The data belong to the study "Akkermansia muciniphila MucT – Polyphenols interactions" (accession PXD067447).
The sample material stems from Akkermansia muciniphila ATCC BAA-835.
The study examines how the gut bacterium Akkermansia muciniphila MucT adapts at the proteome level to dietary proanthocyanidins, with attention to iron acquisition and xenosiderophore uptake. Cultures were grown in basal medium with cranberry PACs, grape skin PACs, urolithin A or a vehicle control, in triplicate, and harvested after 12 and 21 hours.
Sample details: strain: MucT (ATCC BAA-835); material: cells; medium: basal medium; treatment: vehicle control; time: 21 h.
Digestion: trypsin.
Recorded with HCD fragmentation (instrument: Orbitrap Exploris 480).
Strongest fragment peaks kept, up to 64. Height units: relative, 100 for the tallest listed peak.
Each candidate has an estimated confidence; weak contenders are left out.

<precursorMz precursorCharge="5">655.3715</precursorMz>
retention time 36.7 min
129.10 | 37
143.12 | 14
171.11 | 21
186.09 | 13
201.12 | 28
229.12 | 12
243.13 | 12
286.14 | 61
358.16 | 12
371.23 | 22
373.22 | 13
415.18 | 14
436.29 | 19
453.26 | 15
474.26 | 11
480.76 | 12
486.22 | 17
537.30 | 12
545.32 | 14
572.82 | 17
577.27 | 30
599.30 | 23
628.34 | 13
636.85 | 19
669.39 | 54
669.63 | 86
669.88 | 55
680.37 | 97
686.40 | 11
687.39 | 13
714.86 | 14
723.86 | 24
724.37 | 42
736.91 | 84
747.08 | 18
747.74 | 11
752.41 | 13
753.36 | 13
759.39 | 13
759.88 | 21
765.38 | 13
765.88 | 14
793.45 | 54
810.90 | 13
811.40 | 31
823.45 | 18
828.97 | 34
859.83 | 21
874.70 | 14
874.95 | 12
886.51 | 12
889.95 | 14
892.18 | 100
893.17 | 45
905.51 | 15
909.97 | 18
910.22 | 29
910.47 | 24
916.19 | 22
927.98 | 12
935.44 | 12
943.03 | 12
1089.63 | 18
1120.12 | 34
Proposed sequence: LGDIEAPPIKPGTVDLALLSQALHHAQKPSR, firm
Elemental formula: C146H242N42O43; Backbone bonds with an ion: 17 of 30; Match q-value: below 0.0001; Protein: Transcriptional regulator, ArsR family (Amuc_1067, B2UR08); Residues: 195-225; Order not fixed by the main ion series: L1-G2, I4-A6, P8-K10, P11-V14, A26-R31
Assigned peaks:
686.40 → y(6)
823.45 → y(7)
480.76 → y(8) 2+
537.30 → y(9) 2+
572.82 → y(10) 2+
636.85 → y(11) 2+
680.37 → y(12) 2+
736.91 → y(13) 2+
793.45 → y(14) 2+
828.97 → y(15) 2+
943.03 → y(17) 2+
1120.12 → y(21) 2+
747.08 → y(21) 3+
859.83 → y(24) 3+
892.18 → y(25) 3+
171.11 → b(2)
286.14 → b(3)
599.30 → b(6)
752.41 → b(15) 2+
628.34 → y(11)-NH3 2+
143.12 → a(2)
201.12 → internal-TV
229.12 → internal-DI
243.13 → internal-IE
358.16 → internal-DIE
415.18 → internal-GDIE
436.29 → internal-PPIK